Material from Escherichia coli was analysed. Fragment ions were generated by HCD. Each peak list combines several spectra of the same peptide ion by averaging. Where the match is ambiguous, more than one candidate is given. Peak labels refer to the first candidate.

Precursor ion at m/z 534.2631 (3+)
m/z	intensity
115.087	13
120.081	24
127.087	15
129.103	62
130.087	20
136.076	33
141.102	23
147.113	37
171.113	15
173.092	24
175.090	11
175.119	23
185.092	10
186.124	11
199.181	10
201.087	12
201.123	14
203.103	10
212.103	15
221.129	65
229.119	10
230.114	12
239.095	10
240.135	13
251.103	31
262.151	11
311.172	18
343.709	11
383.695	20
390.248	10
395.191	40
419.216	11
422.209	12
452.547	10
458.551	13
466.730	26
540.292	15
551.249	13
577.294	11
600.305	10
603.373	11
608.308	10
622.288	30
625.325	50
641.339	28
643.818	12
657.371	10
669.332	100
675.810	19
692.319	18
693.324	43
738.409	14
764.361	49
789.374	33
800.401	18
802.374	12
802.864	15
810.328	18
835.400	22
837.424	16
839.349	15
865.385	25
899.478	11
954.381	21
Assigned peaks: 129.103 [y1-H2O+], 130.087 [y1-NH3+], 147.113 [y1+], 240.135 [internal-PAA], 311.172 [internal-PAAA], 383.695 [b8++], 419.216 [b9++], 422.209 [y3+], 466.730 [y9++], 540.292 [b6+], 551.249 [y4+], 622.288 [y5+], 641.339 [a7+], 669.332 [b7+], 693.324 [y6+], 764.361 [y7+], 835.400 [y8+], 837.424 [b9+]
Suggested sequence: GRAPTGEPAAAAEMT[Carbamyl]K (0.99)
PTMs: carbamylation on T15 | Monoisotopic mass: 1599.7675 Da | Share of listed intensity explained: 39% | Bonds covered: 9 of 15 | Protein's organism: Escherichia coli